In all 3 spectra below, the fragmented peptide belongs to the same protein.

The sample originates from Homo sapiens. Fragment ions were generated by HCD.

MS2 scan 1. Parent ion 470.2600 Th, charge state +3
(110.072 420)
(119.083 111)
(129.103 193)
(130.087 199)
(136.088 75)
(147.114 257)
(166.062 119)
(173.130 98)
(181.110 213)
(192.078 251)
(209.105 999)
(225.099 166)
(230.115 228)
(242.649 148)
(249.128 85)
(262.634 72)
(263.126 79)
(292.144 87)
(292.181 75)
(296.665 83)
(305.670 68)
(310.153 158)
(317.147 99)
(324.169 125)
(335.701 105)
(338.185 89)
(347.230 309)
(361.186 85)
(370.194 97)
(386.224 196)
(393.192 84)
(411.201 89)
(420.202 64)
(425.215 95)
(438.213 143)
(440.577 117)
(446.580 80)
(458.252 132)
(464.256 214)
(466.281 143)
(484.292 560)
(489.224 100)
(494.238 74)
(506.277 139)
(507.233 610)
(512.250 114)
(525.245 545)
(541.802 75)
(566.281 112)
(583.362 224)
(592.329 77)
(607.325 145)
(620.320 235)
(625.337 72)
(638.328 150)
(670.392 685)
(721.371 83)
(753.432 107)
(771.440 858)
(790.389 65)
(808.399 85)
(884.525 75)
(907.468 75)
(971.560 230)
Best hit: AHTQSLTSVHSIK [99%]
Fragment assignments:
209.105  b2
771.440  y7
670.392  y6
507.233  b5-18
484.292  y4
525.245  b5
110.072  immonium H
347.230  y3
147.114  y1
620.320  b6-18
971.560  y9
230.115  int. TQ
583.362  y5
464.256  p-18(3+)
181.110  a2
130.087  y1-17
386.224  y7(2+)
129.103  y1-18
225.099  int. HS
310.153  b3
638.328  b6
242.649  y4(2+)
438.213  b4
466.281  y4-18
324.169  int. SVH
566.281  b11-18(2+)
753.432  y7-18
335.701  y6(2+)
317.147  int. TQS
370.194  b7(2+)
425.215  int. TSVH
411.201  int. SVHS
338.185  int. HSI
292.144  b3-18
361.186  b7-18(2+)
808.399  b8-18
721.371  b7-18
446.580  y12(3+)
263.126  b5(2+)
592.329  y11-17(2+)
541.802  y10-17(2+)
907.468  b9-18
884.525  y8
292.181  y5(2+)
420.202  b4-18

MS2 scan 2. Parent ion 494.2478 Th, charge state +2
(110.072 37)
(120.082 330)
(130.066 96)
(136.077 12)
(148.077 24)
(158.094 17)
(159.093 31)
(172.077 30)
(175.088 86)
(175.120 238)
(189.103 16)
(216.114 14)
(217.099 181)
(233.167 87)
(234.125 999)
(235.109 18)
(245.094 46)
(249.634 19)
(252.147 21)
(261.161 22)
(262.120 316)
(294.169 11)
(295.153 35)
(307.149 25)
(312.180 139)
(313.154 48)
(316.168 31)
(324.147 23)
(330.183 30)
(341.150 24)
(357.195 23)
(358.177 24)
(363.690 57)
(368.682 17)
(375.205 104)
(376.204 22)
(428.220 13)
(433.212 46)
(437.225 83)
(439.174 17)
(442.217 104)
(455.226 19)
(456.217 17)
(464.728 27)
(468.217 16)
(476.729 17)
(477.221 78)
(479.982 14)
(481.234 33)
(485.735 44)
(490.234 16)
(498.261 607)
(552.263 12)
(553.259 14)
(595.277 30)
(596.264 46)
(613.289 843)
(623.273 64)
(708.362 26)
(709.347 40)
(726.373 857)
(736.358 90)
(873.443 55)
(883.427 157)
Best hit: NFIDWHR [99%]
Fragment assignments:
234.125  a2
726.373  y5
613.289  y4
498.261  y3
120.082  immonium F
262.120  b2
175.120  y1
312.180  y2
375.205  b3
233.167  int. FI-28
437.225  y6(2+)
363.690  y5(2+)
873.443  y6
245.094  b2-17
596.264  y4-17
485.735  p-17(2+)
709.347  y5-17
110.072  immonium H
295.153  y2-17
481.234  y3-17
159.093  immonium W
595.277  y4-18
708.362  y5-18
307.149  y4(2+)
358.177  b3-17
324.147  int. WH
357.195  b3-18
261.161  int. FI
158.094  y1-17
439.174  int. DWH
490.234  b4
428.220  y6-18(2+)
552.263  int. IDWH
294.169  y2-18

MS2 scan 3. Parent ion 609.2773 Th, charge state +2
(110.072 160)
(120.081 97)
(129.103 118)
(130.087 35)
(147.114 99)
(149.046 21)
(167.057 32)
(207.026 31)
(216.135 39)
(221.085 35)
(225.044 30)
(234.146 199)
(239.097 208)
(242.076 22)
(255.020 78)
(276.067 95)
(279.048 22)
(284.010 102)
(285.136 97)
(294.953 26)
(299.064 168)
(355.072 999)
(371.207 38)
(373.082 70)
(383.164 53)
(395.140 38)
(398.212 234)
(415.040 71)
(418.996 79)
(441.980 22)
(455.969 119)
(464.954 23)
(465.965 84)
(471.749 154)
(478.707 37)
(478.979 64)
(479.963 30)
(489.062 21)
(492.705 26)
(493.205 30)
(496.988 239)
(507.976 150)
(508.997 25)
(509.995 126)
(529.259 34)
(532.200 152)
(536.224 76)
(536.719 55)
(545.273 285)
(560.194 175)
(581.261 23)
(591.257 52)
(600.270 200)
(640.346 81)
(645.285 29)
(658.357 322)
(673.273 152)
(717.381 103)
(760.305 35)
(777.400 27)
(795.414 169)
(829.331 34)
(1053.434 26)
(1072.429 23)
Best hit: C(+57.02)DFHISSHSK [99%]
Fragment assignments:
658.357  y6
545.273  y5
398.212  y7(2+)
600.270  p-18(2+)
234.146  y2
560.194  b4
795.414  y7
110.072  immonium H
471.749  y8(2+)
673.273  b5
532.200  a4
129.103  y1-18
147.114  y1
120.081  immonium F
285.136  int. FH
276.067  b2
640.346  y6-18
536.224  b9(2+)
216.135  y2-18
395.140  a3
371.207  y3
130.087  y1-17
760.305  b6
829.331  b7-18
529.259  y9(2+)
493.205  b8(2+) M+1
645.285  a5
777.400  y7-18
492.705  b8(2+)
1053.434  b9-18

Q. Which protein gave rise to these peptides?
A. Centrosomal protein POC5 (POC5, Q8NA72).

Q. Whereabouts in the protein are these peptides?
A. CDFHISSHSK (91-100), NFIDWHR (184-190), AHTQSLTSVHSIK (560-572).

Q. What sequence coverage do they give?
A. Coverage: 30 of 575 residues, 5%.